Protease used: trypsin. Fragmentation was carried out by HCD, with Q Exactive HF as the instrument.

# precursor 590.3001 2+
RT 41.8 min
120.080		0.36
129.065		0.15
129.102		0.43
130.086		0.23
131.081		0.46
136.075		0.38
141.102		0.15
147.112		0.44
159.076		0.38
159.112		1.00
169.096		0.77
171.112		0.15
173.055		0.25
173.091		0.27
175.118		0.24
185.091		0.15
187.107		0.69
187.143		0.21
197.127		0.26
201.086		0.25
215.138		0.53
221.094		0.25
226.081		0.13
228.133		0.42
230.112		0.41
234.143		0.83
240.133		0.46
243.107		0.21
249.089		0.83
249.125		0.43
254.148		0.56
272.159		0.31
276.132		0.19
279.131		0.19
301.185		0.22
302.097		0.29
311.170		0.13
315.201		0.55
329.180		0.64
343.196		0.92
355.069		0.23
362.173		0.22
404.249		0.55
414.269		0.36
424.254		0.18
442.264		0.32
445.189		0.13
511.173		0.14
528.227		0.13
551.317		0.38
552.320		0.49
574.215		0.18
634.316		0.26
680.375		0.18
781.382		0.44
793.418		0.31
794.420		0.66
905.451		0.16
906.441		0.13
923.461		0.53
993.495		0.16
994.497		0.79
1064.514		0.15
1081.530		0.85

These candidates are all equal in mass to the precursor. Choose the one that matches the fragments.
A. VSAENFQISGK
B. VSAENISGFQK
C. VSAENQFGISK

VSAENQFGISK, labeled C. Count the b and y ions that match: 5 for A, 5 for B and 7 for C.

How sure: 99%
Peak annotations:
| m/z | ion |
|---|---|
| 159.112 | a2 |
| 234.143 | y2 |
| 169.096 | b2-H2O |
| 187.107 | b2 |
| 404.249 | y4 |
| 240.133 | b3-H2O |
| 147.112 | y1 |
| 129.102 | y1-H2O |
| 551.317 | y5 |
| 120.080 | imm F |
| 793.418 | y7 |
| 130.086 | y1-NH3 |
| 993.495 | y9 |